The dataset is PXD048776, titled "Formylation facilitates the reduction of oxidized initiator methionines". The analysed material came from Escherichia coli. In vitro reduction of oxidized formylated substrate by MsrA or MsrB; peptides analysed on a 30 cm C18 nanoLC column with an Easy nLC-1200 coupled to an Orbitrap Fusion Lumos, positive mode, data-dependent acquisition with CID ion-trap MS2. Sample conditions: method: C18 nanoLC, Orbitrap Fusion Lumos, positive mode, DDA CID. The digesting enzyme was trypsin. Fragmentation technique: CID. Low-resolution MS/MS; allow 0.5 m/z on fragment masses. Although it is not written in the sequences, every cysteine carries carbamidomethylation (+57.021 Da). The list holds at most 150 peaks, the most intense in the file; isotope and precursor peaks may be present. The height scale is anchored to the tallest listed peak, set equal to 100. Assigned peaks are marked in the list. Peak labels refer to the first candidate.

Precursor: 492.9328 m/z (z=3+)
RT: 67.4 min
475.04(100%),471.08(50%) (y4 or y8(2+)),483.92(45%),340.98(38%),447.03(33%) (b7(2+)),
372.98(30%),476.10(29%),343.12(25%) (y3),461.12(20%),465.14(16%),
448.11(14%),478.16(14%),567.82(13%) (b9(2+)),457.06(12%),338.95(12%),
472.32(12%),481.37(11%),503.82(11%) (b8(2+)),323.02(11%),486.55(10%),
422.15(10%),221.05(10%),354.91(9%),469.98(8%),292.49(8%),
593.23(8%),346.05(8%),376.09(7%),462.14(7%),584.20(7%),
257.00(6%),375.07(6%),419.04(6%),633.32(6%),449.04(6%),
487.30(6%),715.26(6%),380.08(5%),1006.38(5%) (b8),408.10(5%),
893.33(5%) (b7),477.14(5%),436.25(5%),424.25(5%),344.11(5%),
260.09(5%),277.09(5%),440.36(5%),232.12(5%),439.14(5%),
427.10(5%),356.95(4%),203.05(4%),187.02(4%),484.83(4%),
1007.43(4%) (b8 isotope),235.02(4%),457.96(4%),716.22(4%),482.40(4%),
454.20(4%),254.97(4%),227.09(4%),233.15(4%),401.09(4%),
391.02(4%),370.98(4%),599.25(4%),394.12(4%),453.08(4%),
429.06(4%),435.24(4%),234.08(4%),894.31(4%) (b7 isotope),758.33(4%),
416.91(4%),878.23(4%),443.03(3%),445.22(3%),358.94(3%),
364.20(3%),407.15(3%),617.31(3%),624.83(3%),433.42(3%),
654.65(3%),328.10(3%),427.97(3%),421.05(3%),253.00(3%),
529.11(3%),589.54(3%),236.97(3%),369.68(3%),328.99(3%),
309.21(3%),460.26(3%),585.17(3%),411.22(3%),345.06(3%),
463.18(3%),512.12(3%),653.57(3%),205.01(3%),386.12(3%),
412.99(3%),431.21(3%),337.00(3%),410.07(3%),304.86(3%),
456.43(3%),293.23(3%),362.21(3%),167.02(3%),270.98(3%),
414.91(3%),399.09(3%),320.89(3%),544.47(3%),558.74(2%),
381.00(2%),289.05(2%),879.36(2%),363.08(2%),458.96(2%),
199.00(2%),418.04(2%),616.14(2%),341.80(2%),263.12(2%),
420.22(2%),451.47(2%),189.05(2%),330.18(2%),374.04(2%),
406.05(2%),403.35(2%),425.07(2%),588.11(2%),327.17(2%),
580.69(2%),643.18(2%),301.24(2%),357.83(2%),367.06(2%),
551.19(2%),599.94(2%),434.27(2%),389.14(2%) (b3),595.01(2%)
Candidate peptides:
* YKPFEDLIQPAR: 95%
Modified residues: none | Formula: C69H105N17O19 | Mass error: -0.5 ppm | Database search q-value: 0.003 | Protein match: Dipeptide-binding protein (dppA, P23847) | Residues: 464-475 | Taxon: Escherichia coli